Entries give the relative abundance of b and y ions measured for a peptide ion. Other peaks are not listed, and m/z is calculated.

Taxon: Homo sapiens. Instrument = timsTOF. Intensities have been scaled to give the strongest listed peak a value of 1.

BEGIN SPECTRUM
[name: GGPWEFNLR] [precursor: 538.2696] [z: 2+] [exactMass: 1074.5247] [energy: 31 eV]
m/e  norm. int.  Annotation
398.182  0.13  b_4
402.246  0.23  y_3
527.225  0.39  b_5
549.314  0.48  y_4
678.357  0.16  y_5
864.436  1.00  y_6
961.489  0.10  y_7
END SPECTRUM

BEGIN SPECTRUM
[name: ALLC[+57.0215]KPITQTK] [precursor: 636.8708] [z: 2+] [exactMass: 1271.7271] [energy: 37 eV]
m/e  norm. int.  Annotation
248.160  0.45  y_2
298.213  0.38  b_3
376.219  0.77  y_3
458.243  0.34  b_4
477.267  0.32  y_4
590.351  0.29  y_5
683.391  0.14  b_6
687.404  1.00  y_6
796.475  0.11  b_7
815.499  0.15  y_7
975.529  0.14  y_8
1025.581  0.06  b_9
1088.613  0.22  y_9
END SPECTRUM

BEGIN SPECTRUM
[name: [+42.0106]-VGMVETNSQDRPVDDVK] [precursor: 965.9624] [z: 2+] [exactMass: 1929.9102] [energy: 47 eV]
m/e  norm. int.  Annotation
246.181  0.48  y_2
361.208  1.00  y_3
476.235  0.18  y_4
672.356  0.68  y_6
773.350  0.55  b_7
828.457  0.63  y_7
1158.575  0.67  y_10
1259.568  0.58  b_11
END SPECTRUM

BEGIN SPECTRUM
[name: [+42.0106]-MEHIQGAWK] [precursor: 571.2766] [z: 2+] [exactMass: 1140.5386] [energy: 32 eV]
m/e  norm. int.  Annotation
333.192  0.49  y_2
440.160  0.47  b_3
461.251  0.67  y_4
589.309  0.30  y_5
681.302  0.36  b_5
702.393  1.00  y_6
738.324  0.05  b_6
809.361  0.71  b_7
839.452  0.67  y_7
995.440  0.22  b_8
END SPECTRUM

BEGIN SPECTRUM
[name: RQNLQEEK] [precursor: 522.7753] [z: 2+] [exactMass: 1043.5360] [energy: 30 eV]
m/e  norm. int.  Annotation
276.155  0.61  y_2
399.210  0.50  b_3
512.294  0.92  b_4
640.353  0.99  b_5
646.341  1.00  y_5
760.384  0.63  y_6
769.395  0.74  b_6
898.438  0.23  b_7
END SPECTRUM

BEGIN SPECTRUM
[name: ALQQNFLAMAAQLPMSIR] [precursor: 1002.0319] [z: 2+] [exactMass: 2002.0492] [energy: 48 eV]
m/e  norm. int.  Annotation
375.235  0.74  y_3
441.246  0.47  b_4
555.289  0.86  b_5
603.328  0.87  y_5
702.357  0.54  b_6
716.412  1.00  y_6
815.441  0.50  b_7
844.471  0.64  y_7
886.478  0.60  b_8
915.508  0.10  y_8
986.545  0.14  y_9
1017.519  0.51  b_9
1088.556  0.46  b_10
1117.586  0.13  y_10
1188.623  0.25  y_11
END SPECTRUM

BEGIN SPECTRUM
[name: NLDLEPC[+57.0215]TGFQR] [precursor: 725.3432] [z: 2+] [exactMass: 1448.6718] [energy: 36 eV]
m/e  norm. int.  Annotation
175.119  0.16  y_1
228.134  0.67  b_2
343.161  0.70  b_3
450.246  0.08  y_3
456.245  0.35  b_4
507.267  0.29  y_4
585.288  0.04  b_5
608.315  0.19  y_5
768.346  0.10  y_6
865.398  1.00  y_7
994.441  0.19  y_8
1107.525  0.40  y_9
1147.509  0.09  b_10
1222.552  0.45  y_10
END SPECTRUM

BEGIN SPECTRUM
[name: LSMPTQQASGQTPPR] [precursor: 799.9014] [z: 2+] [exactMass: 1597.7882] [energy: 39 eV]
m/e  norm. int.  Annotation
369.224  0.56  y_3
470.272  0.99  y_4
598.331  0.69  y_5
655.352  0.58  y_6
742.384  0.51  y_7
813.421  0.70  y_8
941.480  1.00  y_9
1001.472  0.45  b_10
1069.538  0.10  y_10
1170.586  0.40  y_11
1230.578  0.71  b_12
1267.639  0.38  y_12
END SPECTRUM

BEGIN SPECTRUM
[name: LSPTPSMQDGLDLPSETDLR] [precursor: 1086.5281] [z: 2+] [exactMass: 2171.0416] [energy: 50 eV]
m/e  norm. int.  Annotation
288.203  1.00  y_2
714.349  0.29  b_7
817.405  0.25  y_7
842.408  0.48  b_8
930.489  0.69  y_8
1215.622  0.34  y_11
END SPECTRUM

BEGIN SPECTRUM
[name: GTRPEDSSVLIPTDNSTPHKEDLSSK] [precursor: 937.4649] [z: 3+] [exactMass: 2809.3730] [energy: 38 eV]
m/e  norm. int.  Annotation
521.762  0.66  b_10++
571.296  0.30  y_10++
656.300  0.37  b_6
678.330  0.67  y_6
828.397  1.00  y_15++
929.432  0.34  b_9
941.481  0.36  y_17++
1042.516  0.50  b_10
1078.047  0.56  y_20++
1155.600  0.66  b_11
1457.687  0.17  y_13
END SPECTRUM

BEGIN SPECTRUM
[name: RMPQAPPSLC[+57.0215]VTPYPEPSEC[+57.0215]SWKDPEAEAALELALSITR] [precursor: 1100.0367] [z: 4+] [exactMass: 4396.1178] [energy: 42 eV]
m/e  norm. int.  Annotation
389.251  0.27  y_3
476.283  0.22  y_4
569.778  0.23  b_10++
584.297  0.37  b_5
589.367  0.63  y_5
619.313  0.35  b_11++
660.404  0.25  y_6
669.836  1.00  b_12++
681.350  0.33  b_6
773.488  0.37  y_7
792.436  0.25  y_15++
799.895  0.20  b_14++
902.531  0.31  y_8
978.519  0.65  b_9
1015.615  0.11  y_9
1530.237  0.41  y_27++
END SPECTRUM